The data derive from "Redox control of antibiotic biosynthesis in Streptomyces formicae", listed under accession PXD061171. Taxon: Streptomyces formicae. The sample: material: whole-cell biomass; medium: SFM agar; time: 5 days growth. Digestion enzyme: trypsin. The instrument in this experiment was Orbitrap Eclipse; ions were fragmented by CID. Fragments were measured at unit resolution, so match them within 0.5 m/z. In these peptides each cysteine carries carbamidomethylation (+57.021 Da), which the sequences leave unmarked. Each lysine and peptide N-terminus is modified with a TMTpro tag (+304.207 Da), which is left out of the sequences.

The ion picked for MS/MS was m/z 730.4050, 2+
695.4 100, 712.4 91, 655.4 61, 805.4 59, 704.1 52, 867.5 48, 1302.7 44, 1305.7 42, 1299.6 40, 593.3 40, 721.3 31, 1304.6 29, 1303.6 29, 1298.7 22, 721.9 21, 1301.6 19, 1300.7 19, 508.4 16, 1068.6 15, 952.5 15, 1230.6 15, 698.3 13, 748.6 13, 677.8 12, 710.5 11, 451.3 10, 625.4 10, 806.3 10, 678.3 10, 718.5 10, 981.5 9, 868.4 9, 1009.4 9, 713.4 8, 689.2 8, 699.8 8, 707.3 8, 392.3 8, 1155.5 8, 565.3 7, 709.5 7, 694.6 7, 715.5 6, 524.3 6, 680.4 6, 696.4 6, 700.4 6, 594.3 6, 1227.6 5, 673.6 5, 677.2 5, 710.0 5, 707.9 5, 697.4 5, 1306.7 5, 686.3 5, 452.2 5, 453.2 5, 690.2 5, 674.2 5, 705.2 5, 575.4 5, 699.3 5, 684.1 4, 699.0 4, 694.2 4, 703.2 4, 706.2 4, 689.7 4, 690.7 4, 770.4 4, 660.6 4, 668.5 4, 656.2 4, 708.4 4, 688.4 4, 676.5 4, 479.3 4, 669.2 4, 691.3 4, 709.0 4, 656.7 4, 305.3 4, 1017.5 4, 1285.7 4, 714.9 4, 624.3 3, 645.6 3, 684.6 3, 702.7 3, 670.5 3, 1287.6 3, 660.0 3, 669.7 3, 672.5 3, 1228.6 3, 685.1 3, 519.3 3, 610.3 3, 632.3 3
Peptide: SSNPDFGK [near certain]
Mods: only the fixed ones | Error: -0.6 ppm | Explained intensity: 30% | Bond coverage: 7 of 7 | Taxon: Streptomyces formicae | Observed mass: 1458.795 Da | Termini: one end was not made by the enzyme | Residues whose order the peaks leave open: none
Ion assignments: 508.4 [y2]; 655.4 [y3]; 770.4 [y4]; 867.5 [y5]; 981.5 [y6]; 1068.6 [y7]; 392.3 [b1]; 479.3 [b2]; 593.3 [b3]; 805.4 [b5]; 952.5 [b6]; 1009.4 [b7]; 575.4 [b3-H2O]; 672.5 [b4-H2O]; 565.3 [a3]; 451.3 [y1 or a2]; 721.3 [precursor-H2O 2+]; 594.3 [b3 isotope]; 656.2 [y3 isotope]; 806.3 [b5 isotope]; 868.4 [y5 isotope]